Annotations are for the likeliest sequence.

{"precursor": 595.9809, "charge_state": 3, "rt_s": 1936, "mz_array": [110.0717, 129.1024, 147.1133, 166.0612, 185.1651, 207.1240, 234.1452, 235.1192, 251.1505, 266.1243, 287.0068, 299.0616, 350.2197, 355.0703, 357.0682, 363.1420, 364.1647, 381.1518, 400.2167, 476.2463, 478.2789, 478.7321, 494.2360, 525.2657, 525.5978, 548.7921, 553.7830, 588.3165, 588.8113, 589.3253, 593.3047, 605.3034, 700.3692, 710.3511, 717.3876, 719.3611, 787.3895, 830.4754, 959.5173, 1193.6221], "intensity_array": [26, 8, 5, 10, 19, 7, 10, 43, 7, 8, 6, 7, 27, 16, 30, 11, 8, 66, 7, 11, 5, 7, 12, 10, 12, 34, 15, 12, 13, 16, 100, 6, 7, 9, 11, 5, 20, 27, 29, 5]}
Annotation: 110.0717 -> immonium H, 129.1024 -> y1-18, 147.1133 -> y1, 185.1651 -> a2, 207.1240 -> int PH-28, 234.1452 -> y2, 235.1192 -> int PH, 251.1505 -> int LH, 266.1243 -> int HQ, 350.2197 -> b3, 364.1647 -> int PHE, 381.1518 -> int HQD, 476.2463 -> y4, 478.2789 -> b4, 478.7321 -> b8(2+), 494.2360 -> int LHQD, 525.2657 -> y13(3+), 525.5978 -> y13(3+) isotope, 548.7921 -> y9(2+), 588.3165 -> y10-18(2+), 588.8113 -> y10-17(2+), 589.3253 -> y5, 593.3047 -> b5, 605.3034 -> int PHELQ, 700.3692 -> y6-17, 710.3511 -> y12-17(2+), 717.3876 -> y6, 787.3895 -> y13(2+), 830.4754 -> y7, 959.5173 -> y8, 1193.6221 -> y10
Peptide call: VLHQDPHELQLNQSK
How sure: 99%
Molecular formula: C77H124N24O25
Precursor mass error: +2.2 ppm
Explained intensity: 84%
Protein match: Gonadotropin-releasing hormone receptor (GNRHR, P30968)
Neutral mass: 1784.921 Da

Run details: In terms of species, the sample is from Homo sapiens. Peptides were generated by digestion with trypsin. Fragmentation method: HCD.